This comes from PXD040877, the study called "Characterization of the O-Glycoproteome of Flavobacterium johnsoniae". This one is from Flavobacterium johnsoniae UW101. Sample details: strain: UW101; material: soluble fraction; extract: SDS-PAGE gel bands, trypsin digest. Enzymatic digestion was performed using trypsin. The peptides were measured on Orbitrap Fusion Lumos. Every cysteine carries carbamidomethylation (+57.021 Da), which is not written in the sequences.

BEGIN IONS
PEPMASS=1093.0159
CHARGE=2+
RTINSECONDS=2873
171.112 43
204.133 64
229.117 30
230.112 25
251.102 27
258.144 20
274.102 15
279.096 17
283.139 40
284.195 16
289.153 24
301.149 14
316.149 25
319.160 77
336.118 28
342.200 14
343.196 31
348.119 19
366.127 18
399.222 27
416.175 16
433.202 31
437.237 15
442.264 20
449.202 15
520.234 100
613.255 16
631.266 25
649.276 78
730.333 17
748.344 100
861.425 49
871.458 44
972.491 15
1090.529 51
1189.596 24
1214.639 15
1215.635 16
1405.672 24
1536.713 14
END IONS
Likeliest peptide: GLLDYSMSEVTQIVESNN(deam)GK - firm
Modifications: deamidation on N18
Molecular formula: C92H149N23O36S
Calculated monoisotopic mass: 2184.0256 Da
Share of listed intensity explained: 79%
Backbone bonds with an ion: 14 of 19
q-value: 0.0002
Protein match: CBS domain containing protein (Fjoh_1694, A5FJ94)
Position in protein: 135-154
Neutral mass: 2184.017 Da
Stretches of unproven order: G1-L2, Y5-S6, S8-E9, T11-Q12, G19-K20
What each peak is: 171.112 b(2); 204.133 y(2); 229.117 int(LD); 230.112 int(TQ); 251.102 int(YS); 279.096 int(DY); 284.195 b(3); 301.149 y(3)-H2O; 316.149 int(SEV); 319.160 y(3); 342.200 int(LLD); 343.196 int(TQI); 348.119 int(MSE); 366.127 int(DYS); 399.222 b(4); 416.175 y(4)-NH3; 433.202 y(4); 442.264 int(VTQI); 520.234 y(5); 631.266 y(6)-H2O; 649.276 y(6); 730.333 y(7)-H2O; 748.344 y(7); 861.425 y(8); 1090.529 y(10); 1189.596 y(11); 1405.672 y(13); 1536.713 y(14)